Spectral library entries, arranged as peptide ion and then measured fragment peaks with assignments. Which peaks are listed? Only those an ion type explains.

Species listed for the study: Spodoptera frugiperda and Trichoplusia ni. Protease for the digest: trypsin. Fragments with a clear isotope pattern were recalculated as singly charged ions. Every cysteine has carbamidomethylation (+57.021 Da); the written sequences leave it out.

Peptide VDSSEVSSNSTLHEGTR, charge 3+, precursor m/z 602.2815
110.072 24 = Imm-H
158.092 8 = y1-NH3
175.119 67 = y1
187.108 43 = a2
215.103 54 = b2
286.103 29 = int(SSE-H2O)
302.136 8 = b3
304.114 16 = int(SSE)
333.188 30 = y3
419.140 9 = int(DSSE)
462.231 28 = y4
599.289 54 = y5
712.376 22 = y6
813.421 22 = y7
900.453 33 = y8
1014.497 35 = y9
1101.529 40 = y10
1170.540 15 = y11-H2O
1188.561 100 = y11
1287.630 28 = y12
Probability correct: 99%

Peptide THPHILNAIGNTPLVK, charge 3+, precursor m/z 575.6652
110.072 100 = Imm-H
129.103 72 = y1-H2O
130.086 34 = y1-NH3
147.113 60 = y1
239.114 48 = b2
456.319 43 = y4
473.224 33 = b4
586.310 20 = b5
728.430 53 = y7
813.437 63 = b7
884.474 20 = b8
Probability correct: 98%

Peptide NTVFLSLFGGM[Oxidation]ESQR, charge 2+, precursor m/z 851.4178
120.081 77 = Imm-F
175.119 40 = y1
188.102 18 = a2
198.088 54 = b2-H2O
216.098 77 = b2
287.172 16 = a3
297.156 61 = b3-H2O
315.166 72 = b3
330.182 14 = int(TVF-H2O)
348.191 15 = int(TVF)
390.210 21 = y3
462.235 15 = b4
659.313 16 = y6-CH4SO
716.333 61 = y7-CH4SO
723.307 11 = y6
780.332 46 = y7
863.400 79 = y8-CH4SO
927.400 56 = y8
976.487 37 = y9-CH4SO
1040.479 11 = y9
1063.518 100 = y10-CH4SO
1127.518 43 = y10
1176.599 55 = y11-CH4SO
1323.668 66 = y12-CH4SO
1387.670 10 = y12
Probability correct: 99%